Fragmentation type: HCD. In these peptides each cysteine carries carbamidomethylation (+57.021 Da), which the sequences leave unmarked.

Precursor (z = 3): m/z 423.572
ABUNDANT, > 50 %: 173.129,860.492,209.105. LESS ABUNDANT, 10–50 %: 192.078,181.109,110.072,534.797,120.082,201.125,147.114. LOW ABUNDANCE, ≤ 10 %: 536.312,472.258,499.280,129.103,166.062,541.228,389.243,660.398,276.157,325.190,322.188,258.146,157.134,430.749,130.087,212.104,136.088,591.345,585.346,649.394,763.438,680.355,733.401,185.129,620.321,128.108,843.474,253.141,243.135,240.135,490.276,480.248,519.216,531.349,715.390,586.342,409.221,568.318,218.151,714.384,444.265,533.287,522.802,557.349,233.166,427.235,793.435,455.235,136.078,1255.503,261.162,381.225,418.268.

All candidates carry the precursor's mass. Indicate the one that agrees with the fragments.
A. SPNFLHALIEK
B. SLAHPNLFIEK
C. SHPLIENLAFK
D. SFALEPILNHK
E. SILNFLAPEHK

Answer: B (SLAHPNLFIEK). Ion types: b and y; matched: 4 for A, 15 for B, 3 for C, 2 for D and 4 for E.

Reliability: 0.99
Peak labels: 110.072 is imm. H, 120.082 is imm. F, 129.103 is y1-H2O, 130.087 is y1-NH3, 147.114 is y1, 157.134 is internal LA-CO, 173.129 is a2, 181.109 is internal AH-CO, 185.129 is internal LA, 201.125 is b2, 209.105 is internal AH, 212.104 is internal PN, 233.166 is internal LF-CO, 243.135 is internal IE, 258.146 is y2-H2O, 261.162 is internal LF, 276.157 is y2, 322.188 is internal LAH, 325.190 is internal PNL, 381.225 is a4, 389.243 is y3, 409.221 is b4, 430.749 is y7(2+), 472.258 is internal PNLF, 490.276 is y8-H2O(2+), 499.280 is y8(2+), 534.797 is y9(2+), 536.312 is y4, 585.346 is internal PNLFI, 591.345 is y10(2+), 620.321 is b6, 649.394 is y5, 714.384 is internal PNLFIE, 715.390 is b7-H2O, 733.401 is b7, 763.438 is y6, 843.474 is y7-NH3, 860.492 is y7